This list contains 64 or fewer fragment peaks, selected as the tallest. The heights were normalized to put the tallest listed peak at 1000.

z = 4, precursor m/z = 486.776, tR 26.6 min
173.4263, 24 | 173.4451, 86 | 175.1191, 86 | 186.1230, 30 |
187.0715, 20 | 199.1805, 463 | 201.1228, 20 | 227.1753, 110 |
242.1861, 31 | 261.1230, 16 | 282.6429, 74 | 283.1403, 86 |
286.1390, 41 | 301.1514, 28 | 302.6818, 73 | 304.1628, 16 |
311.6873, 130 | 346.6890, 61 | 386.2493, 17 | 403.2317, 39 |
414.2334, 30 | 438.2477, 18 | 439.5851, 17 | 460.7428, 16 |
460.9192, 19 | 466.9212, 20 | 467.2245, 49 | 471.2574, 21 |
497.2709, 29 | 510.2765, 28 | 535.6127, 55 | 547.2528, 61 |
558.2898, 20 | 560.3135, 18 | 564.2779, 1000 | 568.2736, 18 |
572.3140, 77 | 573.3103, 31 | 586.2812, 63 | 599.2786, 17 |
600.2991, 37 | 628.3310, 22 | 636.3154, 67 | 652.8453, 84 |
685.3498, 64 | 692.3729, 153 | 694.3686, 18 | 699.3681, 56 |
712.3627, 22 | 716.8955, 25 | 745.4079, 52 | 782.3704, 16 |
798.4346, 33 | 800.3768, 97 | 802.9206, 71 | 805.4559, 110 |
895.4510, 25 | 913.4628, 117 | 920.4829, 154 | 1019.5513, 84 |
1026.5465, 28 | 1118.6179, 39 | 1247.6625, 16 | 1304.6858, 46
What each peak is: y1 = 175.12, int. GK = 186.12, int. GE = 187.07, a2 = 199.18, b2 = 227.18, int. IK = 242.19, int. PY = 261.12, y4²⁺ = 282.64, int. LN[Deamidated]G = 286.14, int. N[Deamidated]GK = 301.15, y2 = 304.16, y5²⁺ = 346.69, y6²⁺ = 403.23, int. LN[Deamidated]GK = 414.23, y7²⁺ = 460.74, y3 = 467.22, y13³⁺ = 497.27, y8²⁺ = 510.28, y14³⁺ = 535.61, y4-NH3 = 547.25, y4 = 564.28, y15³⁺ = 573.31, y11²⁺ = 652.85, y5 = 692.37, y12²⁺ = 716.90, y13²⁺ = 745.41, y14²⁺ = 802.92, y6 = 805.46, y7 = 920.48, y8 = 1019.55, y9 = 1118.62, y10 = 1247.66, y11 = 1304.69
Call: IILN[Deamidated]GKGEVVDIKPYER 98%
Elemental formula: C88H146N22O27
Share of listed intensity explained: 70%
Observed mass: 1943.075 Da

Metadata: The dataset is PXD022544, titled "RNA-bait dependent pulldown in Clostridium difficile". The sample comes from Clostridioides difficile 630. Digested with trypsin. Fragmentation by HCD; spectra measured on Orbitrap Fusion.